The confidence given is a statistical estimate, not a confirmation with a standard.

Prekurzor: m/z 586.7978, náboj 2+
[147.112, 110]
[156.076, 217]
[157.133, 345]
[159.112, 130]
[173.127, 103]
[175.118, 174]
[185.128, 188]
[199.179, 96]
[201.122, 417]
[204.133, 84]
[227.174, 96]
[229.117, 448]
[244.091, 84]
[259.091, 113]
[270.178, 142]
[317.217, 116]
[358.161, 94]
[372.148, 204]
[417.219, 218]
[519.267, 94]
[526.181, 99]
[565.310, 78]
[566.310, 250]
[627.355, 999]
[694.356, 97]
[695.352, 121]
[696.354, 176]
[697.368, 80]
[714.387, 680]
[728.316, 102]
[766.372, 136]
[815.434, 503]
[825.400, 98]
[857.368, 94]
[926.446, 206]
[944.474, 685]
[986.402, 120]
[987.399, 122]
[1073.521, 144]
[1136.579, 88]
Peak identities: 175.118: y_1 | 417.219: y_4 | 627.355: y_6 | 714.387: y_7 | 815.434: y_8 | 944.474: y_9 | 1073.521: y_10 | 229.117: b_2 | 358.161: b_3 | 201.122: a_2 | 259.091: int(EE)
Sequence: VEETSPLGNAR
Match probability: 99%
Mods: none | Formula: C48H81N15O19 | Theoretical neutral mass: 1171.5833 Da | Precursor mass error: -1.9 ppm | Intensity explained: 54% | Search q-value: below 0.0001 | From protein: NK-tumor recognition protein (NKTR, P30414) | Protein positions: 1142-1152 | Neutral mass: 1171.581 Da

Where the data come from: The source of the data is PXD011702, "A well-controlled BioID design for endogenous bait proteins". Source species: Homo sapiens. Experimental condition: strain: HCT116; material: cells; treatment: doxorubicin and biotin; dose: doxorubicin 1 µM; biotin 50 µM; time: 24 h; medium: McCoy's 5A with dialyzed FBS; extract: streptavidin enrichment of biotinylated proteins. The protease here was trypsin. Acquisition was done on Q Exactive. Multiply charged fragments may be listed at their singly charged m/z, since the data were charge-deconvoluted.